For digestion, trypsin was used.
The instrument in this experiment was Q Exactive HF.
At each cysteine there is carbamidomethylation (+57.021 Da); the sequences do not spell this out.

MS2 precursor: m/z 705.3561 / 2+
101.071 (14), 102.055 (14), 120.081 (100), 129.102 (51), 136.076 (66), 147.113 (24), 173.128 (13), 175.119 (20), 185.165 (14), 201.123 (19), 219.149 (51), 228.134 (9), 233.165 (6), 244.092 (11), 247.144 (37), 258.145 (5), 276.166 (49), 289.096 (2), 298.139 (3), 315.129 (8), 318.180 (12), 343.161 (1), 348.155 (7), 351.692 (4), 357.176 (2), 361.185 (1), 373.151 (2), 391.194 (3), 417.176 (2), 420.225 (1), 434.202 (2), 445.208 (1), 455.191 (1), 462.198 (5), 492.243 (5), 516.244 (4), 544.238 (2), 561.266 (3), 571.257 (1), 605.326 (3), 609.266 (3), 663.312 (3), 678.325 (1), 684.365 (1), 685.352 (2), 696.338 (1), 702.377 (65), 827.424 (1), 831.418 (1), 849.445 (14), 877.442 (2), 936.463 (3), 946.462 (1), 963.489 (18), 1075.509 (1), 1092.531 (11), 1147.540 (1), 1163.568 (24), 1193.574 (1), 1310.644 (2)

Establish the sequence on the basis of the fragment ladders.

Charge 2+ and m/z 705.3561 put the neutral mass of the precursor at 1408.698 Da.

y series | from C-terminus | start H2O + H+ (19.018):
y1 175.119: +156.101 = R
y2 276.166: +101.047 = T
y3 391.194: +115.028 = D
y4 492.243: +101.049 = T
y5 605.326: +113.083 = L/I
y6 702.377: +97.051 = P
y7 849.445: +147.068 = F
y8 963.489: +114.044 = N
y9 1092.531: +129.042 = E
y10 1163.568: +71.037 = A
y11 1310.644: +147.076 = F
What is left from the last y ion to MH+: 99.06 = V

b ladder from the N-terminus, baseline proton = 1.007:
b2 247.144: +246.137 = a gap, perhaps F + V
b3 318.180: +71.036 = A
b5 561.266: +243.086 = a gap, perhaps D + Q, or E + N, or G + W

Record: peptide VFAENFPITDTR, matched; mass 1408.699 Da, calculated. Caveat: nothing in these steps tells L from I.

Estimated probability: 99%
Annotated peaks: 102.06 [imm(E)]; 120.08 [imm(F)]; 175.12 [y1]; 219.15 [a2]; 244.09 [int(EN)]; 247.14 [b2]; 276.17 [y2]; 315.13 [int(AEN)]; 318.18 [b3]; 348.16 [int(FAE)]; 351.69 [y6++]; 391.19 [y3]; 462.20 [int(FAEN)]; 492.24 [y4]; 544.24 [b5-NH3]; 561.27 [b5]; 605.33 [y5]; 684.37 [y6-H2O]; 685.35 [y6-NH3]; 702.38 [y6]; 849.45 [y7]; 946.46 [y8-NH3]; 963.49 [y8]; 1075.51 [y9-NH3]; 1092.53 [y9]; 1163.57 [y10]; 1310.64 [y11]